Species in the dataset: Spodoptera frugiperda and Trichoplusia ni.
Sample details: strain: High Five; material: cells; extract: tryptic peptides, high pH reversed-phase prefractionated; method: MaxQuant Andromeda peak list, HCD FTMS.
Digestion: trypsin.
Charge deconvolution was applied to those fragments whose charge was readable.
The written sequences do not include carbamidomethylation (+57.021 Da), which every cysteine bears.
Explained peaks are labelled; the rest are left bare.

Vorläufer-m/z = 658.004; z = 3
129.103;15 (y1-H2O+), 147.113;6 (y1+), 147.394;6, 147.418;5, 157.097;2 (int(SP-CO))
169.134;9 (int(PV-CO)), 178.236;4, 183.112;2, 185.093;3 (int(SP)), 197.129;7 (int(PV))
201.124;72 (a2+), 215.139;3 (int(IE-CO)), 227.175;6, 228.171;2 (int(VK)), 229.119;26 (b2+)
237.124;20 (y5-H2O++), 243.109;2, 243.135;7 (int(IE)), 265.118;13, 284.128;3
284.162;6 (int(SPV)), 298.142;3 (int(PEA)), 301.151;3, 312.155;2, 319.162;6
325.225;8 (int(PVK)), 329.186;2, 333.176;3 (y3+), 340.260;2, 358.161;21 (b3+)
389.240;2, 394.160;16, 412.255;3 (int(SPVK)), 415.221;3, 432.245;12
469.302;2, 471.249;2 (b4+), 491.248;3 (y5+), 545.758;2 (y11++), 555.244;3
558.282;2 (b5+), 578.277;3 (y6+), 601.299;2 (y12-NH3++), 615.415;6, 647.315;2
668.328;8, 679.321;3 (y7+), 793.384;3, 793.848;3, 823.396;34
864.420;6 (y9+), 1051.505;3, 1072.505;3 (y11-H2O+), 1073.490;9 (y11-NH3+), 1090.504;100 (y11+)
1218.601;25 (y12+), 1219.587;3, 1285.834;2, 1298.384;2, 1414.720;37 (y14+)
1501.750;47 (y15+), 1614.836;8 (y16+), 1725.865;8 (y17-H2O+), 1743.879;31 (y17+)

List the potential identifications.
DIELSPVKPEANTSSAGEK
Confidence: 0.99